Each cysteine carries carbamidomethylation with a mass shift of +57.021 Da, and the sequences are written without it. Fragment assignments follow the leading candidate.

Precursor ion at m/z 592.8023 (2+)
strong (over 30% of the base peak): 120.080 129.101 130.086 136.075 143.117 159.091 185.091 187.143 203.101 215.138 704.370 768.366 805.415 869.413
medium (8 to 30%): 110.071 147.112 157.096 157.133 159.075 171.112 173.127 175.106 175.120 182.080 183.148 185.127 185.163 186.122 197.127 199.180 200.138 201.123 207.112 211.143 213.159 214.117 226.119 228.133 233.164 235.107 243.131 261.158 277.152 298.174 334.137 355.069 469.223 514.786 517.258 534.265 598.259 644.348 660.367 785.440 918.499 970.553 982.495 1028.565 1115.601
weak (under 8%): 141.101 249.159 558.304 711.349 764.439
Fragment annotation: 175.12 = y1, 469.22 = y3, 598.26 = y4, 711.35 = y5, 768.37 = y6, 869.41 = y7, 982.50 = y8, 203.10 = b2, 534.27 = y4-CH4SO, 704.37 = y6-CH4SO, 805.42 = y7-CH4SO, 918.50 = y8-CH4SO, 185.09 = b2-H2O, 298.17 = b3-H2O, 175.11 = a2, 120.08 = imm. F
Best candidate: TTITGLEM(ox)FR
Posterior probability: 99%
Calculated mass: 1183.5907 Da | Precursor mass error: -0.6 ppm | Explained intensity: 33% | Bonds covered: 7 of 9 | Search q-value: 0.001 | Neutral mass: 1183.590 Da | Specificity: one end was not made by the enzyme | Order not fixed by the main ion series: M8-F9

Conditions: Experimental condition: organism: human gut metagenome; material: feces (ex vivo cultured gut microbiota). Digestion: trypsin. Instrument used: Orbitrap Exploris 480. Fragmentation used: HCD.